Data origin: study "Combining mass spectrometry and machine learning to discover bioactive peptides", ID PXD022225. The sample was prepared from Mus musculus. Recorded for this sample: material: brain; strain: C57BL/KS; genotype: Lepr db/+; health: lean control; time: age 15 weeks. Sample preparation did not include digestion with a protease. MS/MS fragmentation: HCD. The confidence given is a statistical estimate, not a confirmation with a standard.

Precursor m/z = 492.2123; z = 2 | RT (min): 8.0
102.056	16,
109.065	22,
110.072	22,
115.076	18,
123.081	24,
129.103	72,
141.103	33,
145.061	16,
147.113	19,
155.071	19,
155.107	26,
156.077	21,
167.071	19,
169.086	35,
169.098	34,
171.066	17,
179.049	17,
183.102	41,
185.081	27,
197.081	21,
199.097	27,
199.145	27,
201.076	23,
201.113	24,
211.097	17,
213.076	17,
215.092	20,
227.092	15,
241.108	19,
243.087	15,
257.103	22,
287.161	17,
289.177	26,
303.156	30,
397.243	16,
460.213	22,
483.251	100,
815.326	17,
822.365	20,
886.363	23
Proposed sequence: PAM[+15.9949]YENDK - 0.90
PTMs: oxidation on M3
Calculated mass: 982.4066 Da
Precursor error: +3.5 ppm
Backbone bonds with an ion: 3 of 7
Taxon: Mus musculus
Precursor neutral mass: 982.410 Da
Order not fixed by the main ion series: M3-D7
Peaks accounted for: y1 147.113; y6 815.326; y7 886.363; b2 169.098; y1-H2O 129.103; y7-CH4SO 822.365; a2 141.103; parent-CH4SO^2 460.213; immonium E 102.056